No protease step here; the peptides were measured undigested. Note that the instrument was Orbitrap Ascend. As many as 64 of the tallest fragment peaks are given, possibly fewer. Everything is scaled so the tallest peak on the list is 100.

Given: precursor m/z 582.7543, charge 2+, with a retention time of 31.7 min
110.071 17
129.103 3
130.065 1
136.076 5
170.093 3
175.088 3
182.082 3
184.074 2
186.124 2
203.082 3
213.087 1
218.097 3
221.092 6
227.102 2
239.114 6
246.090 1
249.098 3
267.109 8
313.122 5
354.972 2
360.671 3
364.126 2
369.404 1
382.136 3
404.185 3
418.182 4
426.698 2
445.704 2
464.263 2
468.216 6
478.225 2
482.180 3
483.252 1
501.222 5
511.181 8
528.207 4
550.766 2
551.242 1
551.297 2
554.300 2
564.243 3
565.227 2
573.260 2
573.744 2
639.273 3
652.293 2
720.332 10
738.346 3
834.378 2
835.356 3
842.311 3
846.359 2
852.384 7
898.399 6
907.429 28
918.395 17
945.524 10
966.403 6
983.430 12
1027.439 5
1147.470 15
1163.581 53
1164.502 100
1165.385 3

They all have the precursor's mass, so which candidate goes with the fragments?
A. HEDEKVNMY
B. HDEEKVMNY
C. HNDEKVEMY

Option A.

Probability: 99%
Peak labels: [(110.071, "immonium H"), (136.076, "immonium Y"), (182.082, "y1"), (239.114, "a2"), (249.098, "b2-18"), (267.109, "b2"), (313.122, "y2"), (360.671, "b6-18(2+)"), (364.126, "b3-18"), (382.136, "b3"), (418.182, "b7-17(2+)"), (426.698, "b7(2+)"), (511.181, "b4"), (573.744, "precursor-18(2+)"), (639.273, "b5"), (720.332, "b6-18"), (738.346, "b6"), (834.378, "b7-18"), (835.356, "b7-17"), (852.384, "b7"), (898.399, "y7"), (966.403, "b8-17"), (983.430, "b8"), (1027.439, "y8"), (1164.502, "precursor")]